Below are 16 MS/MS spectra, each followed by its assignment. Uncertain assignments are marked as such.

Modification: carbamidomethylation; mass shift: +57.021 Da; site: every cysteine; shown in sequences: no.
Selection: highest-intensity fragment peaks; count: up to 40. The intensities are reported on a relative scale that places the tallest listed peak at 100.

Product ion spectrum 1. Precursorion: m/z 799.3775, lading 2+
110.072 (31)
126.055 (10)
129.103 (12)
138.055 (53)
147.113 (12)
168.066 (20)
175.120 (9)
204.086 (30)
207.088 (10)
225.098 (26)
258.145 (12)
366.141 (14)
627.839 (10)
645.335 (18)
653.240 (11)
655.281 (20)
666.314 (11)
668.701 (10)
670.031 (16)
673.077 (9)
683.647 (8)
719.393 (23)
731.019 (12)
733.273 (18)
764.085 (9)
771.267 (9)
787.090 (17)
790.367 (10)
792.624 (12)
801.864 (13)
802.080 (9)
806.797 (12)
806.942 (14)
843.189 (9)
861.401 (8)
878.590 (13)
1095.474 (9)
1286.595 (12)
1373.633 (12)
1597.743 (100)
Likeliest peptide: HSSPQGDNDLTAVEK, 0.60
Matched peaks: imm H at 110.072, y1-H2O at 129.103, y1 at 147.113, b2-H2O at 207.088, b2 at 225.098, y2-H2O at 258.145, prec-H2O²⁺ at 790.367, y13 at 1373.633, prec at 1597.743

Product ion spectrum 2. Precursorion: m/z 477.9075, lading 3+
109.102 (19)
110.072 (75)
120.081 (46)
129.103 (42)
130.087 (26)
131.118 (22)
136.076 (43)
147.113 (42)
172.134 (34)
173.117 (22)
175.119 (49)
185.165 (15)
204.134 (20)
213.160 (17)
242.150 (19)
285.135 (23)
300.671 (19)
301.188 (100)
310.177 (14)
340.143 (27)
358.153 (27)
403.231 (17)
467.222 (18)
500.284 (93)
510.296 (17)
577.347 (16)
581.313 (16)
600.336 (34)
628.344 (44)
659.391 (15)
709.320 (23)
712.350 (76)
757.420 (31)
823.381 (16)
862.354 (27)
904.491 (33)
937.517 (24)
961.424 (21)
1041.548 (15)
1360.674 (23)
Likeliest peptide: APM(ox)FHGFEVVPGK, 0.90
Matched peaks: imm H at 110.072, imm F at 120.081, y1-H2O at 129.103, y1-NH3 at 130.087, y1 at 147.113, y2 at 204.134, y3 at 301.188, y7-H2O at 757.420, y12 at 1360.674

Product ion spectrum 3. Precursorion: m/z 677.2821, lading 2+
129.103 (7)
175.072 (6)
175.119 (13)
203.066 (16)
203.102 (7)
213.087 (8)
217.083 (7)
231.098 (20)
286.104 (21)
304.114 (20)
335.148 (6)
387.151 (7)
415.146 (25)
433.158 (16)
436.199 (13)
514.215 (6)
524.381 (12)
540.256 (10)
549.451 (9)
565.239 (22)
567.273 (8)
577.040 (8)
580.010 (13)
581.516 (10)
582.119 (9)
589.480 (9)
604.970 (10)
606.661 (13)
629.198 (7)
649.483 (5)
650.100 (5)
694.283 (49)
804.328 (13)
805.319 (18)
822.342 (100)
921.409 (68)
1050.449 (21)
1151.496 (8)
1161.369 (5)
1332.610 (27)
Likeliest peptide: SDTEVQEETCR, 0.99
Matched peaks: a2 at 175.072, y1 at 175.119, b2 at 203.066, internal TE-CO at 203.102, internal TE-H2O at 213.087, internal DT at 217.083, internal TE at 231.098, b3-H2O at 286.104, b3 at 304.114, y2 at 335.148, internal QEE at 387.151, b4-H2O at 415.146, b4 at 433.158, y3 at 436.199, b5-H2O at 514.215, y4 at 565.239, y5 at 694.283, y6-H2O at 804.328, y6-NH3 at 805.319, y6 at 822.342, y7 at 921.409, y8 at 1050.449, y9 at 1151.496

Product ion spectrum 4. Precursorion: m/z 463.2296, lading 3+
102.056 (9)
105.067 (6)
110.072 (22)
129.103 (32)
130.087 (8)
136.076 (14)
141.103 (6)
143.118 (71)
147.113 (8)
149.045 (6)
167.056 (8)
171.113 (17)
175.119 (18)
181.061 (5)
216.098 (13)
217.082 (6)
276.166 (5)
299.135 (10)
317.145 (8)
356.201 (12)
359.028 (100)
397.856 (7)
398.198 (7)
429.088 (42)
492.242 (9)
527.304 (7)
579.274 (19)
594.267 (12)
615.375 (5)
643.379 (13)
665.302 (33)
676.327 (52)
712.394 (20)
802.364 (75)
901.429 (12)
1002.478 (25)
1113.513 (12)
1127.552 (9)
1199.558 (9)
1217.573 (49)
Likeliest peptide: AVSQTVHACSTAR, 0.99
Matched peaks: imm H at 110.072, a2 at 143.118, b2 at 171.113, y1 at 175.119, internal SQ at 216.098, internal SQT-H2O at 299.135, internal SQT at 317.145, y5 at 594.267, y6 at 665.302, y7 at 802.364, y8 at 901.429, y9 at 1002.478, y10-NH3 at 1113.513, y11-H2O at 1199.558, y11 at 1217.573

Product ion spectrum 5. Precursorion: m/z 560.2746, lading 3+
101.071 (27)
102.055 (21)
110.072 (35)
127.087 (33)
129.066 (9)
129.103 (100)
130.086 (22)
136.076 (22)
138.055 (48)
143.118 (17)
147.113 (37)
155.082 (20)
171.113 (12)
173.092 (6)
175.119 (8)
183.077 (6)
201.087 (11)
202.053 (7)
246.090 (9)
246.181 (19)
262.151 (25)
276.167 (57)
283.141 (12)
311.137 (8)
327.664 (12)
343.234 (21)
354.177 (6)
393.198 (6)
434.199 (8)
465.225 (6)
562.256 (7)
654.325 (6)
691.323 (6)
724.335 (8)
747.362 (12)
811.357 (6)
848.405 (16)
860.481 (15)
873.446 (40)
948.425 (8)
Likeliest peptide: TGKTEHLTSSM(ox)VDTR, 0.90
Matched peaks: imm E at 102.055, imm H at 110.072, y1 at 175.119, y2 at 276.167, b6²⁺ at 327.664, b6 at 654.325, y6 at 724.335, y7-CH4SO at 747.362, y7 at 811.357

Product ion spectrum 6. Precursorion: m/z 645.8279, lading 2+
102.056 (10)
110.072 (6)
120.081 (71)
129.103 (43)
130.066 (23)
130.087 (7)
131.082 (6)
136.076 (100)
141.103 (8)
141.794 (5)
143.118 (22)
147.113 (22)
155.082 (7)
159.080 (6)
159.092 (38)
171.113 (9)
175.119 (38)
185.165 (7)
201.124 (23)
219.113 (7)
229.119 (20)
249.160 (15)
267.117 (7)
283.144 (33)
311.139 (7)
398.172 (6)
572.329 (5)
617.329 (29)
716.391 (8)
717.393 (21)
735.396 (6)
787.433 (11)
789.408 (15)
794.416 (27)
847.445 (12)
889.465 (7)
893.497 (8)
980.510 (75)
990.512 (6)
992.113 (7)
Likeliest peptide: YFSVFNLGTSR, 0.90
Matched peaks: imm F at 120.081, imm Y at 136.076, internal LG-CO at 143.118, internal LG at 171.113, y1 at 175.119, a2 at 283.144, b2 at 311.139, b3 at 398.172, y7 at 794.416, y8 at 893.497, y9 at 980.510

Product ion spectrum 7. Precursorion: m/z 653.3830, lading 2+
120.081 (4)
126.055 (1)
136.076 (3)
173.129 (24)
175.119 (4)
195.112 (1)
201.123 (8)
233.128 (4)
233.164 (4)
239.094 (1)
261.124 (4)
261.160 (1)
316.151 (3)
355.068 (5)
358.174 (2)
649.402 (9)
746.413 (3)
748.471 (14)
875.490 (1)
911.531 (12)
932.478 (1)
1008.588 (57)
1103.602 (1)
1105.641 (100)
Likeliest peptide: SLPPYVTFLLR, 0.99
Matched peaks: imm F at 120.081, imm Y at 136.076, a2 at 173.129, y1 at 175.119, internal PP at 195.112, b2 at 201.123, internal PY-CO at 233.128, internal FL-CO at 233.164, internal PY at 261.124, internal FL at 261.160, internal PPY at 358.174, y5 at 649.402, y6 at 748.471, y7 at 911.531, y8 at 1008.588, y9 at 1105.641

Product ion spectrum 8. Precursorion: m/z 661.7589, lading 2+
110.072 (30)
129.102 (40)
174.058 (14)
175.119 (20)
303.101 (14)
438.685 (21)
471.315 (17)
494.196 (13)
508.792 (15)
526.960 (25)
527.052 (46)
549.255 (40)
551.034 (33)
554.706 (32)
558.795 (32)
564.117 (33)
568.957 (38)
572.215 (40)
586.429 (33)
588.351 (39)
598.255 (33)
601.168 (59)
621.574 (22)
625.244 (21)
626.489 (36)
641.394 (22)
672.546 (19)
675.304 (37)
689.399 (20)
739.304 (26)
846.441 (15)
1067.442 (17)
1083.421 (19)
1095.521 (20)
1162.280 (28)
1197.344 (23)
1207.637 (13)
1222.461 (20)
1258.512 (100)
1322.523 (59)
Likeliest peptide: (ac)-MEGSHSSNM(ox)ER, 0.90
Matched peaks: imm H at 110.072, b1 at 174.058, y1 at 175.119, b2 at 303.101, y7²⁺ at 438.685, y6-CH4SO at 675.304, y6 at 739.304

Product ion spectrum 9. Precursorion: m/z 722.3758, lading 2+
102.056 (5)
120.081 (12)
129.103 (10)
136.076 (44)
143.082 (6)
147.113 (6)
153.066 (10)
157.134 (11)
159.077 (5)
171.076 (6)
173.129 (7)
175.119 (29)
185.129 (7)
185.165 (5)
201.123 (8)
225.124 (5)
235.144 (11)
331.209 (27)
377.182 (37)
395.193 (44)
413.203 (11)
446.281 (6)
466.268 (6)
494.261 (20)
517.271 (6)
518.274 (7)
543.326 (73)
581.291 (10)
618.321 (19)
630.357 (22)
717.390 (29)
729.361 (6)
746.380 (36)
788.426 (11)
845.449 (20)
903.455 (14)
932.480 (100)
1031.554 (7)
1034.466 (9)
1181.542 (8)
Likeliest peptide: (pyro)-QLSTVSVQTADGVR, 0.99
Matched peaks: internal LS-CO at 173.129, y1 at 175.119, internal LS at 201.123, b2 at 225.124, y3 at 331.209, b4-H2O at 395.193, b4 at 413.203, b5-H2O at 494.261, y5 at 517.271, b6-H2O at 581.291, y6 at 618.321, y7 at 746.380, y8 at 845.449, y9 at 932.480, y10 at 1031.554

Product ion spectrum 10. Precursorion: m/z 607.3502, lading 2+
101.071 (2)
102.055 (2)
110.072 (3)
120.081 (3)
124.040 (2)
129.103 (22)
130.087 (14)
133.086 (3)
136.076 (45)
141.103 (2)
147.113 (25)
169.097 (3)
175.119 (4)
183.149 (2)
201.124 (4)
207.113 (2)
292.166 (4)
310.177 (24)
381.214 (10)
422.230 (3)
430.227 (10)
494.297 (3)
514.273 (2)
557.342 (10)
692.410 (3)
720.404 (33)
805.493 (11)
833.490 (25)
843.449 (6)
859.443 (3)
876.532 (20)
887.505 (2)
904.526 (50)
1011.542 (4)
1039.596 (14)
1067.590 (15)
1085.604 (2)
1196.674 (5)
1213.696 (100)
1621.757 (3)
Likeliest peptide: RLTSVYLAYK, 0.99
Matched peaks: y1-H2O at 129.103, y1-NH3 at 130.087, imm Y at 136.076, y1 at 147.113, y2-H2O at 292.166, y2 at 310.177, y3 at 381.214, y4 at 494.297, b5 at 557.342, a6 at 692.410, b6 at 720.404, a7 at 805.493, b7 at 833.490, a8 at 876.532, b8-NH3 at 887.505, b8 at 904.526, a9 at 1039.596, b9 at 1067.590, prec at 1213.696

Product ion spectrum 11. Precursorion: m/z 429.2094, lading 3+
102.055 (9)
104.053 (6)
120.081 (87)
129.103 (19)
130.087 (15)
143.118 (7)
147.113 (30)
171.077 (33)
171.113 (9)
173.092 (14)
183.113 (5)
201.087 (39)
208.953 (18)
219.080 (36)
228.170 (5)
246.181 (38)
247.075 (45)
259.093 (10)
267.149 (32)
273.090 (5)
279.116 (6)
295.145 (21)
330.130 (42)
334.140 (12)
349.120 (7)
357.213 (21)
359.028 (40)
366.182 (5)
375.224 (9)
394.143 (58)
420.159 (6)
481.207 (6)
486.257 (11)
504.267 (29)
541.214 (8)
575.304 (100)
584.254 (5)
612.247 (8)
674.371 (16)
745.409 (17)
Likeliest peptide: DMFFAVAEEVK, 0.99
Matched peaks: imm E at 102.055, imm M at 104.053, imm F at 120.081, y1-H2O at 129.103, y1-NH3 at 130.087, internal AV-CO at 143.118, y1 at 147.113, internal AV at 171.113, internal AE-CO at 173.092, internal AE at 201.087, a2 at 219.080, y2-H2O at 228.170, y2 at 246.181, b2 at 247.075, internal EE at 259.093, internal FF-CO at 267.149, internal MF at 279.116, internal FF at 295.145, internal AEE at 330.130, y3-H2O at 357.213, internal FFA at 366.182, y3 at 375.224, b3 at 394.143, y4-H2O at 486.257, y4 at 504.267, b4 at 541.214, y5 at 575.304, a5 at 584.254, b5 at 612.247, y6 at 674.371, y7 at 745.409

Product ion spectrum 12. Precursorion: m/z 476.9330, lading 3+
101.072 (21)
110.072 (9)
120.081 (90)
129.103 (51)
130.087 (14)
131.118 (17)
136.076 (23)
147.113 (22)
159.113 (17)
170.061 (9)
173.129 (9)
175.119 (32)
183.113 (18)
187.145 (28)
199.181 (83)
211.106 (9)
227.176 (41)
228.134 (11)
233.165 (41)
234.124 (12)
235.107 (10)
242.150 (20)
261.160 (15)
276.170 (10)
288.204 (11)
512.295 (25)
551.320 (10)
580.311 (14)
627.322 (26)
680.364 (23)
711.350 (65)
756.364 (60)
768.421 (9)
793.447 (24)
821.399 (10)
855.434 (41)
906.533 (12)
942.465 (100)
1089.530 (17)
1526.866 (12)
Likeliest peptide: LLLFSVEDSHLR, 0.99
Matched peaks: imm H at 110.072, imm F at 120.081, y1 at 175.119, a2 at 199.181, b2 at 227.176, internal LF-CO at 233.165, internal FS at 235.107, internal LF at 261.160, y2 at 288.204, y4 at 512.295, y5 at 627.322, y6 at 756.364, y7 at 855.434, y8 at 942.465, y9 at 1089.530

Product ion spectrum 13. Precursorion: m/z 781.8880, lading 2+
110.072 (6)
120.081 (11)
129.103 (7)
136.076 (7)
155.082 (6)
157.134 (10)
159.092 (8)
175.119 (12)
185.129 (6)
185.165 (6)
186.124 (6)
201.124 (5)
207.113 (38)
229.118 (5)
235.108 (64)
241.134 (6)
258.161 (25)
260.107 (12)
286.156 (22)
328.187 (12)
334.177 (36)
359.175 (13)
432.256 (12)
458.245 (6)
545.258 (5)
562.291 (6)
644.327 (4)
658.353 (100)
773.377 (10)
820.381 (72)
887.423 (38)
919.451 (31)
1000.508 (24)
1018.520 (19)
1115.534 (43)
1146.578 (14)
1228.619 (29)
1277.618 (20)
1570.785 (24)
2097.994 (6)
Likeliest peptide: WVMQVVPMSVACR, 0.99
Matched peaks: imm W at 159.092, y1 at 175.119, a2 at 258.161, b2 at 286.156, internal VMQ at 359.175, internal VMQV at 458.245, b4 at 545.258, b5 at 644.327, prec-NH3²⁺ at 773.377, y7 at 820.381, y8 at 919.451, y9-H2O at 1000.508, y9 at 1018.520, y10 at 1146.578, b11 at 1228.619, y11 at 1277.618

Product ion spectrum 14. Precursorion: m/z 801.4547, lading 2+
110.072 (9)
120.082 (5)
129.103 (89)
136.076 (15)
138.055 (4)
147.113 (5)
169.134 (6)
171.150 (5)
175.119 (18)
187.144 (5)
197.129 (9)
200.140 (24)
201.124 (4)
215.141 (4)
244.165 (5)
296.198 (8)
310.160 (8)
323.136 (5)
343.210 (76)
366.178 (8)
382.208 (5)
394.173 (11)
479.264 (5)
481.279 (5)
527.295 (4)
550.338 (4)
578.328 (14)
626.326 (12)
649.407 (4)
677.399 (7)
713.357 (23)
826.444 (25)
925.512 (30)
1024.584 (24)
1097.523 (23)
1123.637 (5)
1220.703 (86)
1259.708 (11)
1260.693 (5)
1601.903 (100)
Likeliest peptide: (pyro)-QAAKPVVVLSPADPAR, 0.99
Matched peaks: internal PV-CO at 169.134, y1 at 175.119, internal PV at 197.129, internal AK at 200.140, internal LS at 201.124, internal PVV at 296.198, y3 at 343.210, b4 at 382.208, b5 at 479.264, a6 at 550.338, b6 at 578.328, y6 at 626.326, a7 at 649.407, b7 at 677.399, y7 at 713.357, y8 at 826.444, y9 at 925.512, y10 at 1024.584, y11 at 1123.637, y12 at 1220.703, b13 at 1259.708, prec at 1601.903

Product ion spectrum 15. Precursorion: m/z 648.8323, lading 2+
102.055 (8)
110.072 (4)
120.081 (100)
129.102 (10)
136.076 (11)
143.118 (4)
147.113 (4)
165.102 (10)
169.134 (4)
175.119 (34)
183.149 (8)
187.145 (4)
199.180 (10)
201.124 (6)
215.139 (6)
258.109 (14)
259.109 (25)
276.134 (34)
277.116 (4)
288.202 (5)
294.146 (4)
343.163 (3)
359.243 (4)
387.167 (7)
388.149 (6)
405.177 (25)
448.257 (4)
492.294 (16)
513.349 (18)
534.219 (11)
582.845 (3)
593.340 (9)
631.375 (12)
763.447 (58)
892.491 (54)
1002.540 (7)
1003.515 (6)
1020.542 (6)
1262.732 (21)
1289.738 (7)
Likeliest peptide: (ac)-SFQEIGTGFIR, 0.99
Matched peaks: a1 at 102.055, imm F at 120.081, y1 at 175.119, internal QE at 258.109, b2-H2O at 259.109, internal FQ at 276.134, b2 at 277.116, y2 at 288.202, b3-H2O at 387.167, b3-NH3 at 388.149, b3 at 405.177, y4 at 492.294, b4 at 534.219, y5 at 593.340, y7 at 763.447, y8 at 892.491, y9-H2O at 1002.540, y9-NH3 at 1003.515, y9 at 1020.542

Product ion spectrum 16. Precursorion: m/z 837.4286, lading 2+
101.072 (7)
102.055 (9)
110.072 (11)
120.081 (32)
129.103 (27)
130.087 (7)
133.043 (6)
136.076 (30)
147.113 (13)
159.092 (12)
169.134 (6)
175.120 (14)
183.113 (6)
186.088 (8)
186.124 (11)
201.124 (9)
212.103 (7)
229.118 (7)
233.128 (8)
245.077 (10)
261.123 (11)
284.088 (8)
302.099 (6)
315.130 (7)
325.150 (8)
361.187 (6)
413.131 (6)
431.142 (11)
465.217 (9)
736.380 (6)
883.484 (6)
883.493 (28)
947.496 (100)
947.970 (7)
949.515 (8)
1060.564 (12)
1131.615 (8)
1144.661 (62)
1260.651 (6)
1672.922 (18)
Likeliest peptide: EVNAEAIPLANFTER, 0.90
Matched peaks: a1 at 102.055, imm F at 120.081, y1 at 175.120, a2 at 201.124, b2 at 229.118, internal NAE at 315.130, b3-H2O at 325.150, y8 at 947.496, y9 at 1060.564, y10 at 1131.615, y11 at 1260.651

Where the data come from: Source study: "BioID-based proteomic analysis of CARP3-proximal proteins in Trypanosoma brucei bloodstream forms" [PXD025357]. The sample was taken from Trypanosoma brucei. The study asks which proteins lie close to the flagellar tip protein CARP3, which is needed for social motility and tsetse fly salivary gland colonization in Trypanosoma brucei. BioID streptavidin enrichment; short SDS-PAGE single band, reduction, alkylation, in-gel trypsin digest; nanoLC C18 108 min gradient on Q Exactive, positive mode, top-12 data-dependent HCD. Digested with trypsin. MS instrument: Q Exactive. Multiply charged fragments may be listed at their singly charged m/z, since the data were charge-deconvoluted.